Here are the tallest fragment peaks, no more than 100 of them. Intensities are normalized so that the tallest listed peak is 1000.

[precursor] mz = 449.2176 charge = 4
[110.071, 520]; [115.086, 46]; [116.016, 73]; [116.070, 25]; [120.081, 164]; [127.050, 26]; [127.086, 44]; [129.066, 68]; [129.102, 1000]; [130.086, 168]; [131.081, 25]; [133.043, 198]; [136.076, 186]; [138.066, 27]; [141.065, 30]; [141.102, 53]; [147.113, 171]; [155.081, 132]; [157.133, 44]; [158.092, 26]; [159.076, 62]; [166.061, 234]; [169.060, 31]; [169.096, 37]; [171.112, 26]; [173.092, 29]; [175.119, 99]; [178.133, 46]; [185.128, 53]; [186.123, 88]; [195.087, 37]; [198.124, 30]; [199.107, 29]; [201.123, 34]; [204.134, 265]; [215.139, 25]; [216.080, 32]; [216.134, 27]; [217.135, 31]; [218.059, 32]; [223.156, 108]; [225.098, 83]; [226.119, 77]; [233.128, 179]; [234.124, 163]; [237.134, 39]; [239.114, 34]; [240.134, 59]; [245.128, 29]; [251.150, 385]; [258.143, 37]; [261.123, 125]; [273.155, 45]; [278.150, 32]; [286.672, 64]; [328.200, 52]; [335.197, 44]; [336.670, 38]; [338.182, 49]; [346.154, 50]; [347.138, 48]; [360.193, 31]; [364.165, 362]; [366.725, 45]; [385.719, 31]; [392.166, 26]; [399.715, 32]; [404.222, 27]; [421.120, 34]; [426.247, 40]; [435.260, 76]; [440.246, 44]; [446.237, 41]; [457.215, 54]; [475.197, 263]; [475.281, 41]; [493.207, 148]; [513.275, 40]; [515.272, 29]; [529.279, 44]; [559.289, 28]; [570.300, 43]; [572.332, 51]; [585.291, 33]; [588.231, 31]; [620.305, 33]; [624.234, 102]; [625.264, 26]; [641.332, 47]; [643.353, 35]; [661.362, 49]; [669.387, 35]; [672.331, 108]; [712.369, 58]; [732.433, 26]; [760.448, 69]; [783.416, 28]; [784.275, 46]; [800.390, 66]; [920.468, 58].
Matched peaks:
- y1 +K, 147.113
- y2 +G, 204.134
- y3 +C(cam), 364.165
- y4 +E, 493.207
- y6 +C(cam)M, 784.275
- b2 +IH, 251.150
- b3 +S, 338.182
- y1-H2O, 129.102
- y1-NH3, 130.086
- y2-H2O, 186.123
- y3-H2O, 346.154
- y3-NH3, 347.138
- y4-H2O, 475.197
- a2, 223.156
- int. SGK, 273.155
- int. PYV, 360.193
- int. C(cam)ME, 421.120
- Imm-H, 110.071
- Imm-C(cam), 133.043
- Imm-Y, 136.076
First choice: IHSGKKPYVC(cam)MEC(cam)GK - firm, 99%
Formula: C76H124N22O22S3
Monoisotopic mass: 1792.8423 Da
Intensity explained: 50%
Cleavages seen: 7 of 14
Observed mass: 1792.841 Da

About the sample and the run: The sample: run type: standard. For these spectra the fragmentation method was HCD. Source: synthetic peptides.